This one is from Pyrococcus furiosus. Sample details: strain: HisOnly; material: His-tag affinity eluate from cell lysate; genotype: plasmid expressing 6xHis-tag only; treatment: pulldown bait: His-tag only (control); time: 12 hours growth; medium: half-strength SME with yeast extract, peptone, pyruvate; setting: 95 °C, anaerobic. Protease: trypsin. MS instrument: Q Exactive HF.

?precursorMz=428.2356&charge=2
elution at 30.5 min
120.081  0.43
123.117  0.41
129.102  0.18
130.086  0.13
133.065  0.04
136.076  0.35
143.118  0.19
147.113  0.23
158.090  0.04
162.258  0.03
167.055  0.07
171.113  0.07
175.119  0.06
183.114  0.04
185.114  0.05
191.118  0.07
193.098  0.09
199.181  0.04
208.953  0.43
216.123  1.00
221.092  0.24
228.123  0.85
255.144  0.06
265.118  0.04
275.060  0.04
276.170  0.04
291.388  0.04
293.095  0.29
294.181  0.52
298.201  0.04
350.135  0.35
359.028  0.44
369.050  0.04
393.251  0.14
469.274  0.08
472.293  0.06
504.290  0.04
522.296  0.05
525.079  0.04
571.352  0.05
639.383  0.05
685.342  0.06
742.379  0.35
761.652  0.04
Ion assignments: 147.113 = y1 +K, 294.181 = y2 +F, 393.251 = y3 +V, 522.296 = y4 +E, 742.379 = y6 +GY, 171.113 = b2 +LG, 129.102 = y1-H2O, 130.086 = y1-NH3, 276.170 = y2-H2O, 143.118 = a2, 350.135 = internal GYE, 120.081 = imm F, 136.076 = imm Y
Best hit: LGYEVFK
Reliability: 0.99
Alternatives: none in contention
Modifications: none
Molecular formula: C42H62N8O11
Calculated mass: 854.4538 Da
Intensity explained: 38%
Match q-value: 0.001
From protein: Acetate--CoA ligase [ADP-forming] II subunit alpha (acdAII, Q8U3D6)
Protein's organism: Pyrococcus furiosus
Observed mass: 854.457 Da